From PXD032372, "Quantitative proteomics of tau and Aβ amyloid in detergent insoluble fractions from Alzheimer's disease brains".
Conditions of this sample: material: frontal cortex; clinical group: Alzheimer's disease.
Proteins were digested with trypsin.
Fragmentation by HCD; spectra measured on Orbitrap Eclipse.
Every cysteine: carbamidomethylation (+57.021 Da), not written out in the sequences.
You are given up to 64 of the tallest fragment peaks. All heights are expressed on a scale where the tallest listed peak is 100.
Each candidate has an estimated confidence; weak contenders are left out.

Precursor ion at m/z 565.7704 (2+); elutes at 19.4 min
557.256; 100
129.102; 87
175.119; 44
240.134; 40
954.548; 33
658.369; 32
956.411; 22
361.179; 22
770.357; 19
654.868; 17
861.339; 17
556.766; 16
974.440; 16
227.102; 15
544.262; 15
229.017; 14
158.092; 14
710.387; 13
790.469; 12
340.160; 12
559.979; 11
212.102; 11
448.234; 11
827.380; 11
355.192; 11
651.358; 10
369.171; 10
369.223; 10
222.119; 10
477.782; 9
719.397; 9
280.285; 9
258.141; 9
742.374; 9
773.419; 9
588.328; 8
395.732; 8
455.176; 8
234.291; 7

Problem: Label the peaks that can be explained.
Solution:
y1+ +R: 175.119
y3+ +GE: 361.179
y8+: 861.339
y9+ +L: 974.440
b5+: 544.262
b7+ +PE: 770.357
b8+ +G: 827.380
b9+ +E: 956.411
y1-NH3+: 158.092
parent-H2O++: 556.766
parent-NH3++: 557.256

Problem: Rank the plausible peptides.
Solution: RLGCGPEGER [0.99]

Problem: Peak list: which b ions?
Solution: b5, b7, b8 and b9.

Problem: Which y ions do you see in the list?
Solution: y1, y3, y8 and y9.